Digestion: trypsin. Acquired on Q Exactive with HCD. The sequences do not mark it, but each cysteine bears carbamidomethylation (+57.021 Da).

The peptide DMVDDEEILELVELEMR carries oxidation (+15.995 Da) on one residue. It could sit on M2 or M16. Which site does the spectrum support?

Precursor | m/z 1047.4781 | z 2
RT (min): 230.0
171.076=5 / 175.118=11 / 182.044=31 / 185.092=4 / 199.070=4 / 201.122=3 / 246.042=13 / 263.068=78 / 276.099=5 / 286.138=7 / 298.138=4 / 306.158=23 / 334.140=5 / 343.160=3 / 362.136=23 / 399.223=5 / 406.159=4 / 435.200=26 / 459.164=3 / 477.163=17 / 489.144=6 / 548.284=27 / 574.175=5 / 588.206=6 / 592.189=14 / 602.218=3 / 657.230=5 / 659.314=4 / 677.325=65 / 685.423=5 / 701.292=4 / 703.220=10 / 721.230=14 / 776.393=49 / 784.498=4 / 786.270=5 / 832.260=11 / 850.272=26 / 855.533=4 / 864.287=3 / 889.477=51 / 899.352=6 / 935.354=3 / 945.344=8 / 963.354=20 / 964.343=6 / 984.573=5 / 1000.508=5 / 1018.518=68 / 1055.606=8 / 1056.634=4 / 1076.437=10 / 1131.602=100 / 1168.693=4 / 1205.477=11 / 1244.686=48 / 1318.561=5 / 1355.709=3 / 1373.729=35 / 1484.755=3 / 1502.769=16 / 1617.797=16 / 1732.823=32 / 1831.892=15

Take b2 at 263.068, y8 at 1018.518 and y9 at 1131.602: this evidence fits M2 and not M16. The modification resides on M2; written in full, DM[Oxidation]VDDEEILELVELEMR.

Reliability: high
Interpreted peaks: 175.118 is y1 | 199.070 is b2-CH4SO | 263.068 is b2 | 298.138 is b3-CH4SO | 306.158 is y2 | 334.140 is a3 | 362.136 is b3 | 435.200 is y3 | 477.163 is b4 | 489.144 is int DDEE | 548.284 is y4 | 574.175 is b5-H2O | 592.189 is b5 | 657.230 is b6-CH4SO | 659.314 is y5-H2O | 677.325 is y5 | 703.220 is b6-H2O | 721.230 is b6 | 776.393 is y6 | 786.270 is b7-CH4SO | 832.260 is b7-H2O | 850.272 is b7 | 889.477 is y7 | 945.344 is b8-H2O | 963.354 is b8 | 1000.508 is y8-H2O | 1018.518 is y8 | 1076.437 is b9 | 1131.602 is y9 | 1205.477 is b10 | 1244.686 is y10 | 1318.561 is b11 | 1355.709 is y11-H2O | 1373.729 is y11 | 1484.755 is y12-H2O | 1502.769 is y12 | 1617.797 is y13 | 1732.823 is y14 | 1831.892 is y15